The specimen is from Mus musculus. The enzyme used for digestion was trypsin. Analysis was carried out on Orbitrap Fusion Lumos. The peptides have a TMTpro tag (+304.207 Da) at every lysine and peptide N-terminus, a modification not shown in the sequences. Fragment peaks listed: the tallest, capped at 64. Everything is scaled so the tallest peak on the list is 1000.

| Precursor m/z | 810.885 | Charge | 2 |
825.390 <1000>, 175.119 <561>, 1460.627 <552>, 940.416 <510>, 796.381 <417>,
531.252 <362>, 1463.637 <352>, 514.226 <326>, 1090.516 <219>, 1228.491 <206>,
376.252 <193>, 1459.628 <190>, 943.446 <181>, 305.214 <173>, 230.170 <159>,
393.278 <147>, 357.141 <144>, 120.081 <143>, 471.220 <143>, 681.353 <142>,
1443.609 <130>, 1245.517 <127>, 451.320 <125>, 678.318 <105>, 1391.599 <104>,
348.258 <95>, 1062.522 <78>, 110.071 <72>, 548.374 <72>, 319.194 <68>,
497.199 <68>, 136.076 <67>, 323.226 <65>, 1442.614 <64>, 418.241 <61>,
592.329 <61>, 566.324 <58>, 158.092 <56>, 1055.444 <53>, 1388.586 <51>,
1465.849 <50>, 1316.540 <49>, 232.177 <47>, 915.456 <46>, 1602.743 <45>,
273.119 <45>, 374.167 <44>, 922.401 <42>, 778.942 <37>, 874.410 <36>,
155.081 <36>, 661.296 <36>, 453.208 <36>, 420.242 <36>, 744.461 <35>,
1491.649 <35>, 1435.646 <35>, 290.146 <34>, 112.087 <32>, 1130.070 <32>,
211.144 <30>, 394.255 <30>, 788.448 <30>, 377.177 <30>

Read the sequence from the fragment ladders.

Neutral precursor mass: 1619.755 Da, from m/z 810.885 at charge 2+.

For the y series, read from the C-terminus and start from water plus a proton (19.018):
y1 175.119: +156.101 = R
y2 290.146: +115.027 = D
y3 377.177: +87.031 = S
y5 531.252: +154.075 = a gap (could be G + P, in either order)
y6 678.318: +147.066 = F
y7 825.390: +147.072 = F
y8 940.416: +115.026 = D
y9 1055.444: +115.028 = D
y10 1245.517: +190.073 = W(+3.99)
What remains between the final y ion and the whole peptide (MH+)? 375.25 = A with the terminal +304.21

With a proton (1.007) as the starting point, the b ladder from the N-terminus reads:
b1 376.252: +375.245 = A with the terminal +304.21
b2 566.324: +190.072 = W(+3.99)
b3 681.353: +115.029 = D
b4 796.381: +115.028 = D
b5 943.446: +147.065 = F
b6 1090.516: +147.070 = F

Together the steps give AW[Trp->Kynurenin]DDFF[gap 154.075]SDR, with each open stretch written as its mass.

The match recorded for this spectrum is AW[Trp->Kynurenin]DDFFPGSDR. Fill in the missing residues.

154.075 = PG (calculated 154.074)
The peptide's calculated mass is 1619.754 Da.

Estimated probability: 90%
Assignments:
* 112.09 = imm R-NH3
* 120.08 = imm F
* 155.08 = int(PG)
* 158.09 = y1-NH3
* 175.12 = y1
* 273.12 = y2-NH3
* 290.15 = y2
* 305.21 = cleaved tag
* 348.26 = a1
* 357.14 = int(PGSD)
* 376.25 = b1
* 377.18 = y3
* 514.23 = y5-NH3
* 531.25 = y5
* 566.32 = b2
* 661.30 = y6-NH3
* 678.32 = y6
* 681.35 = b3
* 796.38 = b4
* 825.39 = y7
* 915.46 = a5
* 922.40 = y8-H2O
* 940.42 = y8
* 943.45 = b5
* 1055.44 = y9
* 1062.52 = a6
* 1090.52 = b6
* 1228.49 = y10-NH3
* 1245.52 = y10